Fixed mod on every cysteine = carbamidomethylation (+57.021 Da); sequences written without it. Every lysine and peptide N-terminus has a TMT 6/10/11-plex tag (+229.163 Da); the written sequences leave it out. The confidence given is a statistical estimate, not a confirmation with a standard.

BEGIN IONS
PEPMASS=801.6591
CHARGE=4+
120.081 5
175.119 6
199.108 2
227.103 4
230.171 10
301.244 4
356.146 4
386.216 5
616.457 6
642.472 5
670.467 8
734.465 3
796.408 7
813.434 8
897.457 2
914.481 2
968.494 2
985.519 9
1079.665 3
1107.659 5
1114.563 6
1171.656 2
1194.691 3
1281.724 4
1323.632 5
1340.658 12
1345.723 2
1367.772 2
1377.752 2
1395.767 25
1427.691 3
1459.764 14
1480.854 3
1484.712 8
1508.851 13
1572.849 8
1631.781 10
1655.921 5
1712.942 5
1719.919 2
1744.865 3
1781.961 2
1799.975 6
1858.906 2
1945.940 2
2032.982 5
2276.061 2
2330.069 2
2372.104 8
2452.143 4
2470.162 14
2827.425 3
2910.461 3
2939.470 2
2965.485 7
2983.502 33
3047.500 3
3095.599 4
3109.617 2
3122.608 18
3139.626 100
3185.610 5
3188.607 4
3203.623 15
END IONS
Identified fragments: {"Imm-F": 120.08, "y1": 175.12, "cleaved tag": 230.17, "int. PEE": 356.15, "y3": 386.22, "b2-CH4SO": 670.47, "b2": 734.47, "y7-NH3": 796.41, "y7": 813.43, "y8-NH3": 897.46, "y8": 914.48, "y9-NH3": 968.49, "y9": 985.52, "b7-CH4SO": 1107.66, "y10": 1114.56, "b7": 1171.66, "b8-CH4SO": 1194.69, "b9-CH4SO": 1281.72, "y12-NH3": 1323.63, "y12": 1340.66, "b9": 1345.72, "b10-CH4SO": 1395.77, "y13": 1427.69, "b10": 1459.76, "y14": 1484.71, "b11-CH4SO": 1508.85, "b11": 1572.85, "y15": 1631.78, "b12-CH4SO": 1655.92, "b13-CH4SO": 1712.94, "b12": 1719.92, "y16": 1744.87, "b14-CH4SO": 1799.98, "y17": 1858.91, "y18": 1945.94, "y19": 2032.98, "y22": 2276.06, "y24-H2O": 2452.14, "y24": 2470.16, "y25": 2827.43, "parent": 3203.62}
Sequence: M[+15.9949]KPPGGESSNLFGSPEEATPSSRPNR (80%); MKPP[+15.9949]GGESSNLFGSPEEATPSSRPNR (15%)
Too few site-determining ions to place the modification firmly.
Protein: Jupiter microtubule associated homolog 2 (JPT2, Q9H910)
Location: 17-42
Taxon: Homo sapiens

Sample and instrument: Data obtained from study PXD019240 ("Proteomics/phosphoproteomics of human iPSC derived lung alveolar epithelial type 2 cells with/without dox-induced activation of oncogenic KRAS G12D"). organism=Homo sapiens. Sample conditions: strain: iPSC line with NKX2-1 GFP and SFTPC tdTomato reporters; material: iPSC-derived alveolar epithelial type 2 cells; genotype: doxycycline-inducible KRAS G12D in AAVS1; extract: whole proteome; tmt mix: doxycycline vs vehicle. Enzyme used for proteolysis: trypsin. Acquired on Q Exactive HF-X. Processing: isotope clusters collapsed and converted to charge 1; other peaks left as measured.